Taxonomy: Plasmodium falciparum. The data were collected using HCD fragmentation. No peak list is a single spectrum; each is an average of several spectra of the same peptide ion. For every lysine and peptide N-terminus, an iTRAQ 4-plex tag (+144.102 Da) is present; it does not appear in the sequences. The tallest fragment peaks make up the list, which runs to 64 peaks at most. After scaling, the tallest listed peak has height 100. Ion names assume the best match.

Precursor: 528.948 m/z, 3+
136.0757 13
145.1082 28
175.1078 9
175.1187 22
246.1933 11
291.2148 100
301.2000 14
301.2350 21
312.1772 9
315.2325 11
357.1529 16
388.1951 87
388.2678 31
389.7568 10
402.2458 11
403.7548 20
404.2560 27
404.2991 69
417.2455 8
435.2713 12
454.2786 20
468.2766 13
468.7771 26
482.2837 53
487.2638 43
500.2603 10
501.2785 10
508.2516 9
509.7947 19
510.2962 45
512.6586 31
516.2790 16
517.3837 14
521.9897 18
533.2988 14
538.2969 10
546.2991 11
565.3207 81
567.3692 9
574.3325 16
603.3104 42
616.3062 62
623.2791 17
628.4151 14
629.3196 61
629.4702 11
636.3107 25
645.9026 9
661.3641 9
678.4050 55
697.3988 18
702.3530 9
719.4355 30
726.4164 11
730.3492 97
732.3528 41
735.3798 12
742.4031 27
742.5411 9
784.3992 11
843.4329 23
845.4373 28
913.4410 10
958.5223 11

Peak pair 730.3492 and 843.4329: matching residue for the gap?
The interval measures 113.0837 and matches leucine or isoleucine (L/I), residue mass 113.0841.

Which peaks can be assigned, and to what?
tag ion at 145.1082, y1+ at 175.1187, y2+ at 312.1772, b3+ at 388.1951, y4+ at 482.2837, b4+ at 487.2638, y5-CH4SO+ at 565.3207, b5+ at 616.3062, y5+ at 629.3196, y6-CH4SO+ at 678.4050, a6+ at 702.3530, b6+ at 730.3492, y6+ at 742.4031, b7+ at 843.4329

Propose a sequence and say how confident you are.
AGDVENIIM[+15.9949]GLHR
Assignment confidence: firm
Could also be: none found

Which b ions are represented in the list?
b3, b4, b5, b6 and b7.

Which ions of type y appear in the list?
y1, y2, y4, y5 and y6.

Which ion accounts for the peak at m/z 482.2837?
At m/z 482.2837: y4+, corresponding to the last 4 residues (GLHR), charge 1+.